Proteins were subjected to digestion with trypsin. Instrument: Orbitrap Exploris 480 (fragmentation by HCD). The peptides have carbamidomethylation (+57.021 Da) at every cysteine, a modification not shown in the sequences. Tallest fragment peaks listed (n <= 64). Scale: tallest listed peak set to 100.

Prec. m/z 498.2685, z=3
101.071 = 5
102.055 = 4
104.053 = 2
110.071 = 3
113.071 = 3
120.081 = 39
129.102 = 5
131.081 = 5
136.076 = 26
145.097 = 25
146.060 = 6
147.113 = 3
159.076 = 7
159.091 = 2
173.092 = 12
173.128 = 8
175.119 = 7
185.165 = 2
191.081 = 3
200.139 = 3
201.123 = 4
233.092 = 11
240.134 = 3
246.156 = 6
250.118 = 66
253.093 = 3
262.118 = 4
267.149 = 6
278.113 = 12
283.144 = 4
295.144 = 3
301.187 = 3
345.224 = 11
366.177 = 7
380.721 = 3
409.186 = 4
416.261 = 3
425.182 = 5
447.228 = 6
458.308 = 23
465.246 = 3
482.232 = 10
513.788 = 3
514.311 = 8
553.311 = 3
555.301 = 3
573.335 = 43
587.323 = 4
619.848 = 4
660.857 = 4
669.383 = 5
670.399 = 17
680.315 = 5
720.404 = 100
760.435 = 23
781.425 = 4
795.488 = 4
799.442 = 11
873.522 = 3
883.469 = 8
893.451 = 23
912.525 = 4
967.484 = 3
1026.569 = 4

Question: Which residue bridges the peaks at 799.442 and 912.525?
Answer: The gap equals 113.083 and corresponds to leucine or isoleucine (L/I), which has a residue mass of 113.084.

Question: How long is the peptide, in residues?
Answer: Its length is 14 residues.

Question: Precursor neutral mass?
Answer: The m/z less the proton mass (1.00728), all multiplied by 3, is 1491.784 Da.

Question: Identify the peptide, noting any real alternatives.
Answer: TAFFNLEGVGRPGK
P(correct): 0.99

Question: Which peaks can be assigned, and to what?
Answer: y1 +K 147.113; y3 +PG 301.187; y5 +GR 514.311; y7 +GV 670.399; y8 +E 799.442; y9 +L 912.525; y10 +N 1026.569; y10 2+ 513.788; y11 2+ +F 587.323; y12 2+ +F 660.857; b2 +TA 173.092; y1-H2O 129.102; y8-H2O 781.425; a2 145.097; internal-FFN 409.186; imm E 102.055; imm F 120.081
Looks chimeric with: NYFDLVAR [z=2] - y1 175.119; y2 246.156; b2 278.113; y3 345.224; b3 425.182; y4 458.308; y5 573.335; y6 720.404; y7 883.469